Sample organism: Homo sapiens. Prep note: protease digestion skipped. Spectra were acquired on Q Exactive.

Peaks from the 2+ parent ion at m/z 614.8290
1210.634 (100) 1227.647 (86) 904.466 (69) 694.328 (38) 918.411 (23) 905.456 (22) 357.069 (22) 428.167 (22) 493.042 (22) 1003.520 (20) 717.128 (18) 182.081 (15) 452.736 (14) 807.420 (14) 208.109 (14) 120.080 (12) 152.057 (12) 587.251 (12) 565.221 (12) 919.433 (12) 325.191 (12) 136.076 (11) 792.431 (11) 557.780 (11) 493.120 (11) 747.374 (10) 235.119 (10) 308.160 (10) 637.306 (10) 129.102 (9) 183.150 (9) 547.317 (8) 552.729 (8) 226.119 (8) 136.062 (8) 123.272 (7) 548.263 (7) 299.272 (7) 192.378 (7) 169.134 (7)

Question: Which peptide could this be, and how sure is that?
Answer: QPVPLGGRGGQY
Estimated probability: 99%

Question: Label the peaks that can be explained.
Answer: 182.081: y1, 637.306: y6, 694.328: y7, 807.420: y8, 904.466: y9, 452.736: y9++, 226.119: b2, 325.191: b3, 208.109: b2-H2O, 308.160: b3-NH3, 136.076: Imm-Y

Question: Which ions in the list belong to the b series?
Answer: b2 and b3.

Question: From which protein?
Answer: Zinc finger protein 609 (ZNF609, O15014), residues 187 to 198.

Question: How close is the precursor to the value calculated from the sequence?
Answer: Taking 614.8253 as the calculated m/z, the error equals +6.0 ppm.

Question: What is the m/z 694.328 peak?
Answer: m/z 694.328 = y7; the last 7 residues (GGRGGQY), charge 1+.